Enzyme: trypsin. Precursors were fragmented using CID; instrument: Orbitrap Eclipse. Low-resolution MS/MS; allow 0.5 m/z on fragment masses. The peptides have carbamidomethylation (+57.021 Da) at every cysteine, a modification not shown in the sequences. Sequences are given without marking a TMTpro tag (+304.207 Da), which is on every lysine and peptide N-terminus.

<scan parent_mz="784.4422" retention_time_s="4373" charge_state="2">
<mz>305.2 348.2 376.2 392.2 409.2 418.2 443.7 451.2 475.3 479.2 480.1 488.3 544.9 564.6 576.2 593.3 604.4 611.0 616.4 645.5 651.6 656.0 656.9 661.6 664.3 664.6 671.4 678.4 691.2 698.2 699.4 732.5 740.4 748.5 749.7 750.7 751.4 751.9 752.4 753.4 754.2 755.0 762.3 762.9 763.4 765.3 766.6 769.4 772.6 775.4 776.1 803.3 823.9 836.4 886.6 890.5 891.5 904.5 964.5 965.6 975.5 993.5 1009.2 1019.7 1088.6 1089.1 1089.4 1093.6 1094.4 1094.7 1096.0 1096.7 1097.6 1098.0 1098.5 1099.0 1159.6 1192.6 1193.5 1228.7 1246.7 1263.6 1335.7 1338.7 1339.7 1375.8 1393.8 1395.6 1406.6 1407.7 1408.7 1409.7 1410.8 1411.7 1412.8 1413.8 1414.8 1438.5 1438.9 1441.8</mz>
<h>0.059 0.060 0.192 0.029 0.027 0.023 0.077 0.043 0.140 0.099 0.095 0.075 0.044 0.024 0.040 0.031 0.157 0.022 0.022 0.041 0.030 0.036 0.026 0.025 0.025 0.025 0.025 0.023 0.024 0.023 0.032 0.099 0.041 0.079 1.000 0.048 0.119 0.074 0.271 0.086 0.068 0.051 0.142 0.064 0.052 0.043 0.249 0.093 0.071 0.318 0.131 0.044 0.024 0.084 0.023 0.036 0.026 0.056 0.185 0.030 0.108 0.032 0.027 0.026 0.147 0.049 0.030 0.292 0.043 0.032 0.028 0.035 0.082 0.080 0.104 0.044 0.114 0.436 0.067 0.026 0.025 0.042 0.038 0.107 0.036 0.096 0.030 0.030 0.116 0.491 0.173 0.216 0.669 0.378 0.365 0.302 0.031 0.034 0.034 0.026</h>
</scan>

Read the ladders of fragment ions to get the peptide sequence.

Precursor m/z 784.4422, charge 2+, neutral mass 1566.870 Da.

y-ion ladder, read starting at the C-terminus, from H2O plus a proton (19.018):
y(n) 409.2: +390.2 = residues not identified by this step
y(n) 593.3: +184.1 = maybe A + L/I, or P + S; order not shown
y(n) 664.3: +71.0 = A
y(n) 836.4: +172.1 = maybe A + T, or D + G; order not shown
y(n) 964.5: +128.1 = Q
y(n) 1093.6: +129.1 = E
y(n) 1192.6: +99.0 = V
Subtracting the last y ion from MH+: 375.3 = A with the terminal +304.21

b series read N-terminus first; origin at a proton (1.007):
b1 376.2: +375.2 = A with the terminal +304.21
b2 475.3: +99.1 = V
b3 604.4: +129.1 = E
b4 732.5: +128.1 = Q
b5 803.3: +70.8 = A
b6 904.5: +101.2 = T
b7 975.5: +71.0 = A
b8 1088.6: +113.1 = L/I
b9 1159.6: +71.0 = A
b10 1246.7: +87.1 = S
b11 1393.8: +147.1 = F
What is left from the last b ion to MH+ less water: 156.1 = R

matched_peptide = AVEQATALASFR; calculated_mass = 1566.869 Da. The ladders do not distinguish L from I.

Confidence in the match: confident
Peak labels:
  305.2 y2-NH3+
  348.2 a1+
  376.2 b1+
  392.2 y3-NH3+
  409.2 y3+
  475.3 b2+
  593.3 y5+
  604.4 b3+
  664.3 y6+
  732.5 b4+
  775.4 prec-H2O++
  803.3 b5+
  836.4 y8+
  886.6 b6-H2O+
  904.5 b6+
  964.5 y9+
  965.6 y9+ 13C
  975.5 b7+
  1088.6 b8+
  1093.6 y10+
  1094.4 y10+ 13C
  1159.6 b9+
  1192.6 y11+
  1193.5 y11+ 13C
  1228.7 b10-H2O+
  1246.7 b10+
  1375.8 b11-H2O+
  1393.8 b11+